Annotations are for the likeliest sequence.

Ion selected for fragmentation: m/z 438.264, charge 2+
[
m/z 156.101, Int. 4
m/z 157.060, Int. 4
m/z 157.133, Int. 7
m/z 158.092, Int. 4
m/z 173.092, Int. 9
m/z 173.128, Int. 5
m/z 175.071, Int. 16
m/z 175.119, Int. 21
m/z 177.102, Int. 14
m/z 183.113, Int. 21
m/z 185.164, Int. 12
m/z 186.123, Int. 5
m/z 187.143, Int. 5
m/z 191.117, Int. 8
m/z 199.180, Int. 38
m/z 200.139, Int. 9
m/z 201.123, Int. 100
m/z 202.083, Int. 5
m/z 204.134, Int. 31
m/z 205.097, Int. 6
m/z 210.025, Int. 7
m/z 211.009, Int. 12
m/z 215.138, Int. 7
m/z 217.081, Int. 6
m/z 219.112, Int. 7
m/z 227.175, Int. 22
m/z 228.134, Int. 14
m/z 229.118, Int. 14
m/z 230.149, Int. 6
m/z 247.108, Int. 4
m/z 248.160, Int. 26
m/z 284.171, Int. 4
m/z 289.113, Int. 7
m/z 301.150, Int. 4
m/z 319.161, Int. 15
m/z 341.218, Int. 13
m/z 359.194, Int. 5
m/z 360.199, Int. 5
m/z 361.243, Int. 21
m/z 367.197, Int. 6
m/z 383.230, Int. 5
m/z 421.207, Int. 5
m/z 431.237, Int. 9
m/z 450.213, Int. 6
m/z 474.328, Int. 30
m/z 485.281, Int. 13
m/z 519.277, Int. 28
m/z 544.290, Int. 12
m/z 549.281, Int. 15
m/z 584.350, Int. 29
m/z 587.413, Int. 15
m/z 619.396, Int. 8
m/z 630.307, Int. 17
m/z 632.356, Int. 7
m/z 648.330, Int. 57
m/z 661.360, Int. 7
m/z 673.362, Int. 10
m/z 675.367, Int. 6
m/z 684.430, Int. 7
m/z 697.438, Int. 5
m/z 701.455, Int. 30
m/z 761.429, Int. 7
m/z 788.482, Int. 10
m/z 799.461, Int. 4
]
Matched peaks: y6 = 701.455, y4 = 474.328, y2 = 248.160, y3 = 361.243, b2 = 175.071, y5 = 587.413, y7 = 788.482, y6-NH3 = 684.430, b3 = 289.113, y2-H2O = 230.149, b2-H2O = 157.060
What it could be:
1) SSNILLTK: 99%
Modified residues: none; Monoisotopic mass: 874.5124 Da; Share of listed intensity explained: 20%; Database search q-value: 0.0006; Neutral mass: 874.513 Da; Order not fixed by the main ion series: T7-K8

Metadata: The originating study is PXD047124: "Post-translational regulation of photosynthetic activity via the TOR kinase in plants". The sample comes from Nicotiana benthamiana. Sample details: material: leaf; treatment: biotin labelling; time: 2 h; extract: streptavidin enrichment of biotinylated proteins. The protease here was trypsin. Instrument used: Q Exactive. Fragmentation used: HCD.